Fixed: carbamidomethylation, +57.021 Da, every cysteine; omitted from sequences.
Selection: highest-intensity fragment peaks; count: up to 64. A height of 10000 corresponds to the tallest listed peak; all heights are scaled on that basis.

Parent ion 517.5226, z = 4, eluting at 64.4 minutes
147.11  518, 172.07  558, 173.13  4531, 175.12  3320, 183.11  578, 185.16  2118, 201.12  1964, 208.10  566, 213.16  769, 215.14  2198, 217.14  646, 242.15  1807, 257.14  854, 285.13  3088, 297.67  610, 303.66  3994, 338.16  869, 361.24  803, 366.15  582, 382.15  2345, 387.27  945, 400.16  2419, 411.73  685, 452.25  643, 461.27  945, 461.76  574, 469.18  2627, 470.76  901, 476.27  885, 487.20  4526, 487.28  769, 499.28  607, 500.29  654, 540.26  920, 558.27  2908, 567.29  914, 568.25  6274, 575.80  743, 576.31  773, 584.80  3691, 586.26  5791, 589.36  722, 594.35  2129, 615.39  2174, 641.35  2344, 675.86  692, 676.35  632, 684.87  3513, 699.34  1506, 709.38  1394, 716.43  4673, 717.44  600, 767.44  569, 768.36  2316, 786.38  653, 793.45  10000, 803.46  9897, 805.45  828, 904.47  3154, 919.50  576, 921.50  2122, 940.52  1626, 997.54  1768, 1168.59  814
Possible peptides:
1. HFDSVLSLGNGHSTVEIVR, probability 0.99
Precursor mass error: +3.3 ppm; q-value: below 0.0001; Protein: Trk system potassium uptake protein TrkA (IGS65_000920, A0AAX1K2S7); Position in protein: 134-152; Species: Streptococcus mutans; Order taken from the database: H1-F2, G9-N10, V15-E16, I17-V18
Annotation: y7 = 803.46 | b5-H2O = 568.25 | b5 = 586.26 | y6 = 716.43 | int. LS-CO = 173.13 | b4 = 487.20 | y11(2+) = 584.80 | y13(2+) = 684.87 | y1 = 175.12 | b2 = 285.13 | a5 = 558.27 | b4-H2O = 469.18 | b3 = 400.16 | b3-H2O = 382.15 | y12(2+) = 641.35 | b7-H2O = 768.36 | y5 = 615.39 | int. VL-CO = 185.16 | int. LS = 201.12 | y9 = 997.54 | y8 = 940.52 | b6 = 699.34 | y3 = 387.27 | y8(2+) = 470.76 | a2 = 257.14 | y11 = 1168.59 | int. VL = 213.16 | y11-H2O(2+) = 575.80 | y13-H2O(2+) = 675.86 | b7 = 786.38 | y13-NH3(2+) = 676.35 | y9(2+) = 499.28 | int. GNGH = 366.15 | int. LS-H2O = 183.11 | y8-H2O(2+) = 461.76 | int. GN = 172.07

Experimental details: The sample was taken from Streptococcus mutans serotype C. Recorded for this sample: material: cytoplasmic membrane; medium: Terleckyj defined medium; genotype: wild type. Proteins were subjected to digestion with trypsin. Measurements were performed with Q Exactive HF as the instrument.